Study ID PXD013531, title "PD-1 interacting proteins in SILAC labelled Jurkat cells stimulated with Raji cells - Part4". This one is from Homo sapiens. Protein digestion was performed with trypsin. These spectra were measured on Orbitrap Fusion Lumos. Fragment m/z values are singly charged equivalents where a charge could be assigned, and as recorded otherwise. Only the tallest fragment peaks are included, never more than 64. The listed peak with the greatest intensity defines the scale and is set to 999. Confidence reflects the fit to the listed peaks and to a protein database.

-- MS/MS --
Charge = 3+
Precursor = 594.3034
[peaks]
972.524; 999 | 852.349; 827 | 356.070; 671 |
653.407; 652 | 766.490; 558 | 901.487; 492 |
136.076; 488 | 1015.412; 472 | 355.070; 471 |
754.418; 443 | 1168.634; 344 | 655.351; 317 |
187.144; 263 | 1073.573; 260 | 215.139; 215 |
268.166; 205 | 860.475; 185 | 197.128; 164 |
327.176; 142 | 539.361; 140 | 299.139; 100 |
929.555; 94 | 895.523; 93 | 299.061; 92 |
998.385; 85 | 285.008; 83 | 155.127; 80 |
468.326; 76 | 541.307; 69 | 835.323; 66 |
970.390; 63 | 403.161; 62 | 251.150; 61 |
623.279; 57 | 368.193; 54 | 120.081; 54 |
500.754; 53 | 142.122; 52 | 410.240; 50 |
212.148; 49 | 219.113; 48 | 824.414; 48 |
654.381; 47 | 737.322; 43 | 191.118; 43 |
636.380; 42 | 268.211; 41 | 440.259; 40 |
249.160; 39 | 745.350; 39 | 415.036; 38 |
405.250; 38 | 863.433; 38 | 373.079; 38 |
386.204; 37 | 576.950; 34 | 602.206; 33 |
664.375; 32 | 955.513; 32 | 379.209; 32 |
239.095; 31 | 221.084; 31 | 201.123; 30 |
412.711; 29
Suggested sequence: LHQEDNDYINASLIK[Label:13C(6)15N(2)]
Estimated confidence: secure
Formula: C71[13C]6H121N19[15N]2O27 | Error: +0.1 ppm | Share of listed intensity explained: 36% | Bond coverage: 11 of 14 | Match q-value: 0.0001 | Taxon: Homo sapiens | Stretches of unproven order: L1-H2, E4-D5, S12-L13
Peak assignments: 136.076 immonium Y, 155.127 y1, 251.150 b2, 268.211 y2, 379.209 b3, 386.204 int. INAS, 468.326 y4, 539.361 y5, 623.279 b5, 636.380 y6-NH3, 653.407 y6, 737.322 b6, 766.490 y7, 835.323 b7-NH3, 852.349 b7, 929.555 y8, 998.385 b8-NH3, 1015.412 b8